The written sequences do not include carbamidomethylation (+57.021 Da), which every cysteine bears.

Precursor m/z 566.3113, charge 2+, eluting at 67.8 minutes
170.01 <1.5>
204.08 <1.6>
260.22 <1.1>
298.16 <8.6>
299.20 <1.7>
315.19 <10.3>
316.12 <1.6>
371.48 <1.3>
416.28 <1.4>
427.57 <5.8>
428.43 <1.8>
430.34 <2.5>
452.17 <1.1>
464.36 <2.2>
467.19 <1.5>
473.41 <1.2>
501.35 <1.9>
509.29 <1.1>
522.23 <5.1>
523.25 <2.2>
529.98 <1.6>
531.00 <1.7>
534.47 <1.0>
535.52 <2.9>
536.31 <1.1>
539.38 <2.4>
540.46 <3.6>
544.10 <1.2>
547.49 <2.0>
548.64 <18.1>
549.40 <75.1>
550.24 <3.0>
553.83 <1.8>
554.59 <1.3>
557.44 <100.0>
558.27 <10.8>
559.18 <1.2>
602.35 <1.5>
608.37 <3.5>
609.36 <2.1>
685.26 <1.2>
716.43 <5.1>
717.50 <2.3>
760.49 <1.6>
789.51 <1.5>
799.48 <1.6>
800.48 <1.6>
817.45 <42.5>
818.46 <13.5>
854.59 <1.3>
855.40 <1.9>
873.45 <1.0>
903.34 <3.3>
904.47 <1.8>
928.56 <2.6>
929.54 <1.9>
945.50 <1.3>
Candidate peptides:
- WQTNTAGLLK (99%)
Elemental formula: C51H82N14O15 | Intensity explained: 51% | Bonds covered: 3 of 9 | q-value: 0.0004
Ions assigned:
- y4, 430.34
- y7, 716.43
- y8, 817.45
- b2, 315.19
- y9-NH3, 928.56
- y9-H2O²⁺, 464.36
- b2-NH3, 298.16
- precursor-H2O²⁺, 557.44
- y7 M+1, 717.50
- y8 M+1, 818.46
- y9-NH3 M+1, 929.54

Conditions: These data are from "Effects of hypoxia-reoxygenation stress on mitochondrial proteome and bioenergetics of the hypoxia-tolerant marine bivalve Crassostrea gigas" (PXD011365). Species: Magallana gigas. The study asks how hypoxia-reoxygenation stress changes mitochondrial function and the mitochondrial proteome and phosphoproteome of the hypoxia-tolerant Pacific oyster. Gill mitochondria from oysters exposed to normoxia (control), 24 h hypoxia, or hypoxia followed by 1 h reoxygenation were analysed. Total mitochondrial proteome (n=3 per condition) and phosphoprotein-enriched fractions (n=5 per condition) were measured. Sample details: material: gill mitochondria; extract: phosphoprotein-enriched mitochondrial proteins. Protein digestion was performed with trypsin. Ions fragmented via CID. Expect fragment mass errors of up to 0.5 m/z.